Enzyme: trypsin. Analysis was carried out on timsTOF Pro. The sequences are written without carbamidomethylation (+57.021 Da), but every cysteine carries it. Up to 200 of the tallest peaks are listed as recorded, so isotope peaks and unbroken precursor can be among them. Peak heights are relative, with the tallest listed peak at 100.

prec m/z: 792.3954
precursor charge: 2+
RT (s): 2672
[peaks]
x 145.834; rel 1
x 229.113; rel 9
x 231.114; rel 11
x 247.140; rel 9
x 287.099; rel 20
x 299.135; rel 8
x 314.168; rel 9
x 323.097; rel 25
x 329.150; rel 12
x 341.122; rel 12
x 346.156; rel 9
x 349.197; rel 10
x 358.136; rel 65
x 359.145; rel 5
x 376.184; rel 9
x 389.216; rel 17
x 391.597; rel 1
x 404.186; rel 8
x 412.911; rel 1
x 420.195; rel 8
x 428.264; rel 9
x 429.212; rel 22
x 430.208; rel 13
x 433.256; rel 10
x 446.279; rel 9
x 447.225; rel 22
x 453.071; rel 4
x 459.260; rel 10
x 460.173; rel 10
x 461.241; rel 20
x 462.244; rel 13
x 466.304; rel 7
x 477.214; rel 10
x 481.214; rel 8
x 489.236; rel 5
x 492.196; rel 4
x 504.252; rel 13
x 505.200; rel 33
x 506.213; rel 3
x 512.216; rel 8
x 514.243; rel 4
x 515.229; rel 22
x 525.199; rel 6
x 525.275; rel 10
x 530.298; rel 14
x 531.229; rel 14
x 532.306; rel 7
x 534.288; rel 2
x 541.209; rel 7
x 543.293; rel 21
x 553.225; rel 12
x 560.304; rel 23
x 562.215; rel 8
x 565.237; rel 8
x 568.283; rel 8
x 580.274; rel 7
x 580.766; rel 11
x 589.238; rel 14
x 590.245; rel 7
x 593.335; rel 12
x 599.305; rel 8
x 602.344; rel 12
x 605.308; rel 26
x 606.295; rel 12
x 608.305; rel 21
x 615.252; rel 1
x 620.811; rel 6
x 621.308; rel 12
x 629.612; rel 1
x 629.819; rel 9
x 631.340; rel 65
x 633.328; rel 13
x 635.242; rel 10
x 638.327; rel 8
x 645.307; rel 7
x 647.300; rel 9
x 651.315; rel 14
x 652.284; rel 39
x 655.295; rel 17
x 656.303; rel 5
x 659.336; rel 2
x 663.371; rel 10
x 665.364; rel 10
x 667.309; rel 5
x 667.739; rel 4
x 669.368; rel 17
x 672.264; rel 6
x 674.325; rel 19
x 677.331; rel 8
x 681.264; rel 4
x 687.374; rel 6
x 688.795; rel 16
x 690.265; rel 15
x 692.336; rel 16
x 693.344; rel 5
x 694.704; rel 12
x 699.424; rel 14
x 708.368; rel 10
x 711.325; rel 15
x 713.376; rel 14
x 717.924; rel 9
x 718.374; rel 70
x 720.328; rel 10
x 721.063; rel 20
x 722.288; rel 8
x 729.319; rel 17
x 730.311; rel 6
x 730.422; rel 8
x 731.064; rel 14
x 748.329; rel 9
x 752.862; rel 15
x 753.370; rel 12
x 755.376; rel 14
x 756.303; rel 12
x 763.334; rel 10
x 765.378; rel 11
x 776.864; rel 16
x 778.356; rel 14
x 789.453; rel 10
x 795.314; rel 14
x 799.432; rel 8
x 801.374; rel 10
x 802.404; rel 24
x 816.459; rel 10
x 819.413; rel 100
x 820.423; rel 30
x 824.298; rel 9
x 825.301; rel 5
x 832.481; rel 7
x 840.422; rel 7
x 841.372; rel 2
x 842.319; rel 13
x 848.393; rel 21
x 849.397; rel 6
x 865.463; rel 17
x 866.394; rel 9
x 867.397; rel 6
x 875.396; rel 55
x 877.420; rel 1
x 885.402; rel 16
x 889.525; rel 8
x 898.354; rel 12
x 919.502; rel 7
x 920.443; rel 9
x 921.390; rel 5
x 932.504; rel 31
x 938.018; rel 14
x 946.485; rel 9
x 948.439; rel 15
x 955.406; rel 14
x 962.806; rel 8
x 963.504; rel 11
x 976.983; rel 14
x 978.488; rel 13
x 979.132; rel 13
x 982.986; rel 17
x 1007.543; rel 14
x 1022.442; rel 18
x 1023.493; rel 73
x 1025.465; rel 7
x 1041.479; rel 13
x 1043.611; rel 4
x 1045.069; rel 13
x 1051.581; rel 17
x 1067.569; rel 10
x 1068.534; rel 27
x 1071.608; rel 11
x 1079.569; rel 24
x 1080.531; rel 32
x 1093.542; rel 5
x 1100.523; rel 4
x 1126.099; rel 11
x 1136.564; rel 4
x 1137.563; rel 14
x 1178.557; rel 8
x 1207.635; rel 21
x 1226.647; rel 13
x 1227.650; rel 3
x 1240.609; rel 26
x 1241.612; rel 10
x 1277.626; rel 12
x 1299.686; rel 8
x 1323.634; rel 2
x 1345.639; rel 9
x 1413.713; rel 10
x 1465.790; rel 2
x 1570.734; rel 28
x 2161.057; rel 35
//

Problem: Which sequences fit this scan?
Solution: DGNAFFITLSENQK (confidence 98%)

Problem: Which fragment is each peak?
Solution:
ion	m/z
b3	287.10
b4	358.14
y3	389.22
b5	505.20
y10-17^2	605.31
b6-17	635.24
b6	652.28
y6	718.37
b7-17	748.33
y7-17	802.40
y7	819.41
y7 iso1	820.42
b8-18	848.39
b8-18 iso1	849.40
b8	866.39
b8 iso1	867.40
y8	932.50
y9	1079.57
b11-17	1178.56
y10	1226.65
y10 iso1	1227.65

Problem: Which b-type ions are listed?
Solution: b3, b4, b5, b6 and b8.

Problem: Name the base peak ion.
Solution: The peak at m/z 819.413 comes from y7, that is, the last 7 residues (TLSENQK), charge 1+.